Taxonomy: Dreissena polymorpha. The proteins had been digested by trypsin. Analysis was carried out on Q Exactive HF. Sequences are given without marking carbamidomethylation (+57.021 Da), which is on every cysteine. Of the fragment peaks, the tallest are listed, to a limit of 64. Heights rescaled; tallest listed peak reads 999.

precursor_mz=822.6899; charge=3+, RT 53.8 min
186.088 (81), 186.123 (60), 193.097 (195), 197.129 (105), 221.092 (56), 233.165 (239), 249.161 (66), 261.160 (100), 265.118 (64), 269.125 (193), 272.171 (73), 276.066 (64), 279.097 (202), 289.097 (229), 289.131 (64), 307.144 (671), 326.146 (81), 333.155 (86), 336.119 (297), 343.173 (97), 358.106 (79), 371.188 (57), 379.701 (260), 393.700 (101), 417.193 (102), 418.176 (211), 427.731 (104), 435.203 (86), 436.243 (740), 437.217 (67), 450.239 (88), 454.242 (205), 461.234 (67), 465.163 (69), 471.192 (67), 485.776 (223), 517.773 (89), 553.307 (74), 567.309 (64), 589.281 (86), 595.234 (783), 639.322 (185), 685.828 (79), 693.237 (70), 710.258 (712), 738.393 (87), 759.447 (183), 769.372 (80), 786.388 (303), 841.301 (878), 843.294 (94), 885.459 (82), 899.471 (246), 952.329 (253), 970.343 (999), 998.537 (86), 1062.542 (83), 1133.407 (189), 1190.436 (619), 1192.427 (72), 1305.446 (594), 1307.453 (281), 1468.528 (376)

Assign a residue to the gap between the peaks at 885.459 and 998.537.
Here the gap is 113.078, a match for leucine or isoleucine (L/I) with its residue mass of 113.084.

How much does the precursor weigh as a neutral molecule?
2465.048 Da, from (m/z − 1.00728) × 3.

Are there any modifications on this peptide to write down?
No.

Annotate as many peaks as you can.
y7 = 970.343, y6 = 841.301, y4 = 595.234, y5 = 710.258, y2 = 307.144, y9 = 1190.436, y10 = 1305.446, y11 = 1468.528, int. YDG = 336.119, y7-H2O = 952.329, int. FL-CO = 233.165, int. CQ = 289.097, y3-NH3 = 418.176, int. PGNGK = 454.242, int. YD = 279.097, int. GY-CO = 193.097, int. PGN = 269.125, y8 = 1133.407, b2 = 197.129, y3-H2O = 417.193, int. FL = 261.160, b8 = 738.393, b10 = 998.537, int. GQF = 333.155, y3 = 435.203, b9 = 885.459, int. GQ = 186.088, int. PGNG = 326.146, b6 = 553.307, y5-NH3 = 693.237, int. DGYE = 465.163, int. DC = 276.066, y2-H2O = 289.131, int. GK = 186.123, int. GY = 221.092

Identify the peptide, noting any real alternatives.
VPGNGKGQFLYDGYEMDCQCK
Conf.: 99%

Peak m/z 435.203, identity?
The signal at m/z 435.203 corresponds to y3, namely the last 3 residues (QCK), charge 1+.

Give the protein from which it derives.
Uncharacterized protein (DPMN_031324, A0A9D4RH80), residues 1046 to 1066.

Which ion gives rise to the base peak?
For m/z 970.343, the assignment is y7: the last 7 residues (EMDCQCK), charge 1+.